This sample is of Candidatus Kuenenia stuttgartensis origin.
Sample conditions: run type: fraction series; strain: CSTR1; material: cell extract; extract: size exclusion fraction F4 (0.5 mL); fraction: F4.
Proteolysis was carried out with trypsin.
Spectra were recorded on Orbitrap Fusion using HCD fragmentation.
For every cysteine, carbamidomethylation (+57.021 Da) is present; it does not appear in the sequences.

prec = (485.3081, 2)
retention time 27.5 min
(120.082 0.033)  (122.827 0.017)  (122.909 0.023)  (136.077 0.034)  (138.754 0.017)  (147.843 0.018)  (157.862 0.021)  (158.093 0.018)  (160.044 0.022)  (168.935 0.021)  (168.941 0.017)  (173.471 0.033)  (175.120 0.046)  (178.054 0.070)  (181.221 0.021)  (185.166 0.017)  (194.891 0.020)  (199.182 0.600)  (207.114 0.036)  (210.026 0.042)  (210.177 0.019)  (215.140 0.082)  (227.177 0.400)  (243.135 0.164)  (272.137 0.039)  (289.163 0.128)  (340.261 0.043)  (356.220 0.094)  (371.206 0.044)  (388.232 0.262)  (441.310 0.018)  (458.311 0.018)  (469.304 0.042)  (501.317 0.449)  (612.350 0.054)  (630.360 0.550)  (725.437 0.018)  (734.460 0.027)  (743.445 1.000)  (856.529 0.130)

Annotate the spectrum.
- y1, 175.12
- y3, 289.16
- y4, 388.23
- y5, 501.32
- y6, 630.36
- y7, 743.45
- y8, 856.53
- b2, 227.18
- b3, 340.26
- b4, 469.30
- y1-NH3, 158.09
- y3-NH3, 272.14
- y4-NH3, 371.21
- y6-H2O, 612.35
- y7-H2O, 725.44
- a2, 199.18
- a4, 441.31
- internal-LE-CO, 215.14
- internal-LE, 243.14
- internal-LLE, 356.22

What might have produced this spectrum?
LLLEIVGGR
Estimated confidence: very strong, 99%

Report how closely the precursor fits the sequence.
Computed m/z 485.3082, giving -0.2 ppm error.